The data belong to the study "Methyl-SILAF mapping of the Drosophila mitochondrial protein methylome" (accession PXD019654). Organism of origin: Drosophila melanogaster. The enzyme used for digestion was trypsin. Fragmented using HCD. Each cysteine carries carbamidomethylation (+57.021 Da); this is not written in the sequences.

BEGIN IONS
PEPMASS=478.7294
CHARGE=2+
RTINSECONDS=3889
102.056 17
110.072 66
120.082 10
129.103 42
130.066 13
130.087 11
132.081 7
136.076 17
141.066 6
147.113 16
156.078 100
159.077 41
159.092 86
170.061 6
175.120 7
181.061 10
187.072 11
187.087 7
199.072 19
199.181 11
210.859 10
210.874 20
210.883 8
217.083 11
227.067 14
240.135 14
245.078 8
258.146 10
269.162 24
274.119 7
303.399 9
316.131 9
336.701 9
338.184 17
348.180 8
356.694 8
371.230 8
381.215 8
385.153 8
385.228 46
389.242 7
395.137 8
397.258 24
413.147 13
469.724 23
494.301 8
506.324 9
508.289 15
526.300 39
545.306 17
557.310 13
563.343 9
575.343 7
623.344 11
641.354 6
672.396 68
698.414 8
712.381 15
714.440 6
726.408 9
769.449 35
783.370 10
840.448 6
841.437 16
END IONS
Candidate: EDWEKIH
Estimated confidence: 99%
Molecular formula: C43H61N11O14
Error: +4.5 ppm
Share of listed intensity explained: 47%
Bond coverage: 5 of 6
Peak identities: y1 +H = 156.078; y2 +I = 269.162; y3 +K = 397.258; y4 +E = 526.300; y5 +W = 712.381; y5²⁺ = 356.694; b2 +ED = 245.078; y4-H2O = 508.289; y5-NH3²⁺ = 348.180; b2-H2O = 227.067; b3-H2O = 413.147; b6-H2O = 783.370; a1 = 102.056; a2 = 217.083; precursor-H2O²⁺ = 469.724; int EK-H2O = 240.135; int EK = 258.146; int WE = 316.131; int EKI = 371.230; int WEKI = 557.310; imm. H = 110.072; imm. W = 159.092
Apparently also in the isolation window: DAPPSVLEK/2 at m/z 478.26, with y1 = 147.113; b2 = 187.072; y3 = 389.242; y5 = 575.343; y6 = 672.396; y7 = 769.449